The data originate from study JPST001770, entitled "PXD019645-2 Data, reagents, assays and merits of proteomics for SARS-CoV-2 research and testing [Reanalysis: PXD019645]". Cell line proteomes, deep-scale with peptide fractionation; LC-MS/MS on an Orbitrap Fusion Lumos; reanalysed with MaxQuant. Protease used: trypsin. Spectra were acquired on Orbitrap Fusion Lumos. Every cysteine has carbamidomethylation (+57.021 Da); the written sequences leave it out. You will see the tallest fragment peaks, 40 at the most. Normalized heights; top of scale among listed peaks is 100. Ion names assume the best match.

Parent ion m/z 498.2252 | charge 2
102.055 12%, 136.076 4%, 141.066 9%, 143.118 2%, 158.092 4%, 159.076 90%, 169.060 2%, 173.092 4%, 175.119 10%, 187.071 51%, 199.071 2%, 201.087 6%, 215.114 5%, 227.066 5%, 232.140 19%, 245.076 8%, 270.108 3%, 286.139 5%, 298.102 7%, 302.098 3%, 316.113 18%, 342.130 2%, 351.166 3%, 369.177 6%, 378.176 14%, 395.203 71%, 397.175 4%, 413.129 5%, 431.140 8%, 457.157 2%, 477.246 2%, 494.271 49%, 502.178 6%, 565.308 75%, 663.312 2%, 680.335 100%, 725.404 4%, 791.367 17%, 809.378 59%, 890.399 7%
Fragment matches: immonium E = 102.055; immonium Y = 136.076; y1-NH3 = 158.092; a2 = 159.076; b2-H2O = 169.060; internal AE-CO = 173.092; y1 = 175.119; b2 = 187.071; internal AE = 201.087; y2-NH3 = 215.114; internal ED-H2O = 227.066; y2 = 232.140; internal ED = 245.076; internal DAV = 286.139; b3-H2O = 298.102; b3 = 316.113; y3-NH3 = 378.176; y3 = 395.203; b4-H2O = 413.129; b4 = 431.140; y4-NH3 = 477.246; y4 = 494.271; b5 = 502.178; y5 = 565.308; y6-NH3 = 663.312; y6 = 680.335; y7-H2O = 791.367; y7 = 809.378
Best match: DAEDAVYGR - high, 99%
Theoretical neutral mass: 994.4356 Da
Precursor mass error: +0.3 ppm
Share of listed intensity explained: 93%
Cleavages seen: 7 of 8
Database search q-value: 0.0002
Observed mass: 994.436 Da
Order taken from the database: D1-A2